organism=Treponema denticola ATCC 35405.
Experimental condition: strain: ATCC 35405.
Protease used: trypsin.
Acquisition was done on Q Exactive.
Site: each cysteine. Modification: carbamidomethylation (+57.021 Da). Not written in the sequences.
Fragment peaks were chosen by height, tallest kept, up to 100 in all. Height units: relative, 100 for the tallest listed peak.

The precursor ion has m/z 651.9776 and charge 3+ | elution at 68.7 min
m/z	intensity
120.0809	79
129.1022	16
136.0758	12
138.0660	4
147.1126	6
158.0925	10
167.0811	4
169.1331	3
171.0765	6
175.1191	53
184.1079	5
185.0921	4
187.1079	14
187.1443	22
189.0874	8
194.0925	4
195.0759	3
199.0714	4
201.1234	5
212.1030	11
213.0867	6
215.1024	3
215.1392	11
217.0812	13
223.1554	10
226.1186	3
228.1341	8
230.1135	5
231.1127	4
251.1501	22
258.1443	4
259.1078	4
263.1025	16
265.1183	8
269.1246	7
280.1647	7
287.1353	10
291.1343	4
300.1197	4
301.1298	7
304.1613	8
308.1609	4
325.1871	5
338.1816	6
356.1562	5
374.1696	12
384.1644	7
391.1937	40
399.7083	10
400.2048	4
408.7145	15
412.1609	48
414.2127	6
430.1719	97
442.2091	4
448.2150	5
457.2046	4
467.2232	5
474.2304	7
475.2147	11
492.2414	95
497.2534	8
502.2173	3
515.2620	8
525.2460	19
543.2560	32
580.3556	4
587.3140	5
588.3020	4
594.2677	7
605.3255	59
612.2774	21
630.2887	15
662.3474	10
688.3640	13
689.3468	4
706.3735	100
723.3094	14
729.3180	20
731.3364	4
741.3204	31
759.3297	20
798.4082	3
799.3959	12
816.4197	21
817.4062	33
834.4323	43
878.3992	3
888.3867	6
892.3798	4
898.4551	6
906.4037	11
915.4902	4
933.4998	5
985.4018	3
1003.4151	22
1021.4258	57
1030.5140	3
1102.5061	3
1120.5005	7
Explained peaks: 706.3735 y6+, 430.1719 b3+, 492.2414 y4+, 120.0809 Imm-F, 605.3255 y5+, 1021.4258 b8+, 175.1191 y1+, 412.1609 b3-H2O+, 834.4323 y7+, 391.1937 y3+, 817.4062 y7-NH3+, 543.2560 b4+, 741.3204 b6-H2O+, 187.1443 internal-TL-CO, 1003.4151 b8-H2O+, 251.1501 internal-HL, 612.2774 b5-H2O+, 816.4197 y7-H2O+, 759.3297 b6+, 525.2460 b4-H2O+, 263.1025 internal-FD, 630.2887 b5+, 408.7145 y7-H2O++, 187.1079 internal-DV-CO, 217.0812 internal-SE, 688.3640 y6-H2O+, 136.0758 Imm-Y, 374.1696 y3-NH3+, 475.2147 y4-NH3+, 212.1030 internal-QT-H2O, 906.4037 b7+, 215.1392 internal-TL, 158.0925 y1-NH3+, 223.1554 internal-HL-CO, 287.1353 y2-NH3+, 304.1613 y2+, 265.1183 a2+, 515.2620 a4+, 189.0874 internal-TS, 228.1341 internal-VQ, 1120.5005 b9+, 474.2304 y4-H2O+, 301.1298 internal-YH, 888.3867 b7-H2O+, 171.0765 internal-TS-H2O, 338.1816 internal-HLS, 414.2127 internal-YHL, 933.4998 y8+, 230.1135 internal-QT, 467.2232 internal-HLSE, 587.3140 y5-H2O+, 201.1234 internal-LS, 199.0714 internal-SE-H2O, 731.3364 a6+, 588.3020 y5-NH3+, 915.4902 y8-H2O+, 689.3468 y6-NH3+, 1030.5140 y9-H2O+, 878.3992 a7+, 215.1024 internal-DV
Best match: EYHLSEFDVQTLTSER
Probability: 99%
Next best: none
PTMs: none
Molecular formula: C85H128N22O31
Monoisotopic mass: 1952.9116 Da
Species: Treponema denticola